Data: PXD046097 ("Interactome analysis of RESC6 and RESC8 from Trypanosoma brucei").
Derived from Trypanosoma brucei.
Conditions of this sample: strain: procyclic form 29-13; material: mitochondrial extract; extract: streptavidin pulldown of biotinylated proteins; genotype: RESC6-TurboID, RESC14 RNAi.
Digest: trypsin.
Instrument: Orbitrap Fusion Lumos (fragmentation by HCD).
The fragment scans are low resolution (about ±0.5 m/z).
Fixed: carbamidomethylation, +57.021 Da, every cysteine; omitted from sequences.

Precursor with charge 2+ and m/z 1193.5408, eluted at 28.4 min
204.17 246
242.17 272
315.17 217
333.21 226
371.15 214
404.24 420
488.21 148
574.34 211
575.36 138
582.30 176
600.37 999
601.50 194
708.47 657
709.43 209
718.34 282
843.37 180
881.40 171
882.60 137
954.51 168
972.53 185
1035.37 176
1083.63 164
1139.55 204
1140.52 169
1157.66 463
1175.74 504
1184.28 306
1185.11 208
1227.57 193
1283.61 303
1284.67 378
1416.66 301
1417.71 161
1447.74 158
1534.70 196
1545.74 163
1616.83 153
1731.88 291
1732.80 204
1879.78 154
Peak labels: 204.17 [y2] | 333.21 [y3] | 404.24 [y4] | 600.37 [y6] | 843.37 [y8] | 972.53 [y9] | 1416.66 [y13] | 1545.74 [y14] | 1616.83 [y15] | 1731.88 [y16] | 242.17 [b2] | 371.15 [b3] | 315.17 [y3-H2O] | 582.30 [y6-H2O] | 954.51 [y9-H2O] | 1184.28 [prec-H2O^2+] | 601.50 [y6 isotope] | 1417.71 [y13 isotope] | 1732.80 [y16 isotope]
Sequence: LQEQGVDAESQNDENEPVAEGK
Assignment confidence: 99%
Explained intensity: 49% | Protein: Nucleobase transporter (NBT1, Q86MB6) | Residues: 231-252 | Taxon: Trypanosoma brucei | Precursor neutral mass: 2385.067 Da | Stretches of unproven order: L1-Q2, Q4-V6, S10-D13, N15-E16, P17-V18, G21-K22